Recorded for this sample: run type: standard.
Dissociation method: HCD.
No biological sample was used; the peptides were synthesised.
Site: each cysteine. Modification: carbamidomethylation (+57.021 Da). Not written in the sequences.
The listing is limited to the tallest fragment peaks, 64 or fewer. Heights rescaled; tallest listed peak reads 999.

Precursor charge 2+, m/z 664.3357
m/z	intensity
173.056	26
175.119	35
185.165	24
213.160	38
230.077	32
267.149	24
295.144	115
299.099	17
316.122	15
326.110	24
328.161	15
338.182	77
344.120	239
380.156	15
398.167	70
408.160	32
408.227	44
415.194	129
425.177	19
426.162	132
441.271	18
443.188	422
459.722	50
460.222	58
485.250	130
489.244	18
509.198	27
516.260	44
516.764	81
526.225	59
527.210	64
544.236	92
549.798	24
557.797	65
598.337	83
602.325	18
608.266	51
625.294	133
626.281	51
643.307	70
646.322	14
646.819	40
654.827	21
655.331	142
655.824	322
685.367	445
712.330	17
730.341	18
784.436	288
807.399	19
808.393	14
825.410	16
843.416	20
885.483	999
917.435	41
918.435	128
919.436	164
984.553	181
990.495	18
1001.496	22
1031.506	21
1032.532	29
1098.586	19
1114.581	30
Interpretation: DGGNVTVSLFYR [secure]
Formula: C59H90N16O19 | Monoisotopic mass: 1326.6568 Da | Precursor error: +0.0 ppm | Precursor neutral mass: 1326.657 Da | Order not shown by the fragments: D1-G2
Interpreted peaks:
* 173.06 = b2
* 175.12 = y1
* 230.08 = b3
* 326.11 = b4-H2O
* 328.16 = internal GGNV
* 338.18 = y2
* 344.12 = b4
* 415.19 = a5
* 425.18 = b5-H2O
* 426.16 = b5-NH3
* 443.19 = b5
* 485.25 = y3
* 526.23 = b6-H2O
* 527.21 = b6-NH3
* 544.24 = b6
* 549.80 = y9++
* 598.34 = y4
* 625.29 = b7-H2O
* 626.28 = b7-NH3
* 643.31 = b7
* 655.33 = p-H2O++
* 655.82 = p-NH3++
* 685.37 = y5
* 712.33 = b8-H2O
* 730.34 = b8
* 784.44 = y6
* 825.41 = b9-H2O
* 843.42 = b9
* 885.48 = y7
* 984.55 = y8
* 990.50 = b10
* 1098.59 = y9